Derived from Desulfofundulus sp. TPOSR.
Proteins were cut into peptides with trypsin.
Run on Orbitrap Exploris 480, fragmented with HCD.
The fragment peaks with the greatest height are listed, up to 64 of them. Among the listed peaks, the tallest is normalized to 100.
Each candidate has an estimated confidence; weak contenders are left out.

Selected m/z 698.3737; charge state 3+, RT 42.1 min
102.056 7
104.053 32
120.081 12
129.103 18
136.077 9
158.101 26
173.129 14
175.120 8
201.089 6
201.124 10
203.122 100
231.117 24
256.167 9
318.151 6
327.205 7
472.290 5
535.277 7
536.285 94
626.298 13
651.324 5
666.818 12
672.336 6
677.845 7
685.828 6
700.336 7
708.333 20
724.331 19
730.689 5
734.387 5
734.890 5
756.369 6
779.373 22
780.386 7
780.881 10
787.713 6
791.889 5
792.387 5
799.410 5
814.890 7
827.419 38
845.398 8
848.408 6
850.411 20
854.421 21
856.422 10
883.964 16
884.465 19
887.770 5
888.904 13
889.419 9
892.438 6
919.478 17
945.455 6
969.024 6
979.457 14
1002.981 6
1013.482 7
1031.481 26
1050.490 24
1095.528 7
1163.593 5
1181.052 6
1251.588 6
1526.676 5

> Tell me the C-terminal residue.
It is arginine (R).

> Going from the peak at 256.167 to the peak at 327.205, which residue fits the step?
The residue mass of alanine (A) is 71.037, which matches the gap of 71.038.

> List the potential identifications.
GVVAIGEIGLDYYRDLSPR - 99%

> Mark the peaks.
175.120  y1
472.290  y4
535.277  y8++
677.845  y11++
734.387  y12++
827.419  y14++
883.964  y15++
919.478  y16++
969.024  y17++
256.167  b3
327.205  b4
129.103  a2
102.056  immonium E
136.077  immonium Y
734.890  y12++ isotope
884.465  y15++ isotope

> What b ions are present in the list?
b3 and b4.